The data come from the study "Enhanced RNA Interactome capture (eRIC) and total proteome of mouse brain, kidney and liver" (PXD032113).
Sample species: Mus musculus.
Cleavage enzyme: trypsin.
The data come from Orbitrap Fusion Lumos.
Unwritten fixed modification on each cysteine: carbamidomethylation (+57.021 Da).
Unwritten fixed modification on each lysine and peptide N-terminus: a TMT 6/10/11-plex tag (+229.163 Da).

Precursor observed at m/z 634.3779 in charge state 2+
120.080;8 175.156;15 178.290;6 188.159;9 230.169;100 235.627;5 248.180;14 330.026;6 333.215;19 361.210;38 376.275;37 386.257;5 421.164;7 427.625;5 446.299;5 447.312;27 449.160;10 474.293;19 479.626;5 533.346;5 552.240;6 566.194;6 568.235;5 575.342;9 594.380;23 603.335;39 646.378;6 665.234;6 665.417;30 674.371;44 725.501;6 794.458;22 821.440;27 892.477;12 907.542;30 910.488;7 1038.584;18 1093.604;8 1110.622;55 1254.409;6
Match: MLEAFAK 99%
PTMs: only the fixed ones | Elemental formula: C53[13C]8H100N10[15N]2O14S | Calculated monoisotopic mass: 1266.7412 Da | Mass error: +0.1 ppm | Explained intensity: 70% | Bonds covered: 6 of 6 | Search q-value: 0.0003 | Source protein: Peroxisomal carnitine O-octanoyltransferase (Crot, Q9DC50) | Position in protein: 483-489
Explained peaks: 230.169 whole tag; 674.371 b(4); 603.335 b(3); 361.210 b(1); 376.275 y(1); 665.417 y(4); 907.542 y(6); 447.312 y(2); 821.440 b(5); 594.380 y(3); 794.458 y(5); 333.215 y(4)(2+); 474.293 b(2); 892.477 b(6); 575.342 a(3); 120.080 imm F; 646.378 a(4); 446.299 a(2)